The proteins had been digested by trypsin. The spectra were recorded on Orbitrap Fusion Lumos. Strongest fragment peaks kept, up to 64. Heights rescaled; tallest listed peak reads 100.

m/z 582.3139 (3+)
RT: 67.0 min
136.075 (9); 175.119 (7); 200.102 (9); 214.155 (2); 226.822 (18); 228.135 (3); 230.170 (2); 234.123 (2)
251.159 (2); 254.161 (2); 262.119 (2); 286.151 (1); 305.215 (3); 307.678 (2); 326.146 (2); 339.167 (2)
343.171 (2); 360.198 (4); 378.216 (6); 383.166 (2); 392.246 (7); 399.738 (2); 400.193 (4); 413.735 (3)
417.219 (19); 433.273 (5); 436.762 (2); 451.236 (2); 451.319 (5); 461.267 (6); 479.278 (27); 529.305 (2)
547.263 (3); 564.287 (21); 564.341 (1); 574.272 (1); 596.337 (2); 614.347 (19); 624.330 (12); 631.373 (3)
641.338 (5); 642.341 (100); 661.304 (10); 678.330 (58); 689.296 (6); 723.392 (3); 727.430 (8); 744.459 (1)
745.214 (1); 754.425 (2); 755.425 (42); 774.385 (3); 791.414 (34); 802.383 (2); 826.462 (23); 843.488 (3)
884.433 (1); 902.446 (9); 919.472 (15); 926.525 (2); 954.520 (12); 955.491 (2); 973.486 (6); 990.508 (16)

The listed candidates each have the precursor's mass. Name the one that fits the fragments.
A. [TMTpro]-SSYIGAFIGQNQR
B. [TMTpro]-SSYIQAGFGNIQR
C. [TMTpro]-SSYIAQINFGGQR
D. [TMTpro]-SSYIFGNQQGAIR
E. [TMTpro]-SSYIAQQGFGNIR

C - [TMTpro]-SSYIAQINFGGQR.

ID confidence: secure, 99%
Peak identities:
b3+	642.341
y6+	678.330
b4+	755.425
y7+	791.414
b2+	479.278
b5+	826.462
y5+	564.287
a3+	614.347
y4+	417.219
y9+	990.508
y8+	919.472
b6+	954.520
b3-H2O+	624.330
y6-NH3+	661.304
AQ internal	200.102
y8-NH3+	902.446
Y immonium	136.075
a4+	727.430
y1+	175.119
b1+	392.246
y9-NH3+	973.486
b2-H2O+	461.267
y4-NH3+	400.193
y3+	360.198
y7-NH3+	774.385
y5-NH3+	547.263
cleaved tag	305.215
IN internal	228.135
a6+	926.525
NF internal	262.119
NF-CO internal	234.123
y3-NH3+	343.171
y2-NH3+	286.151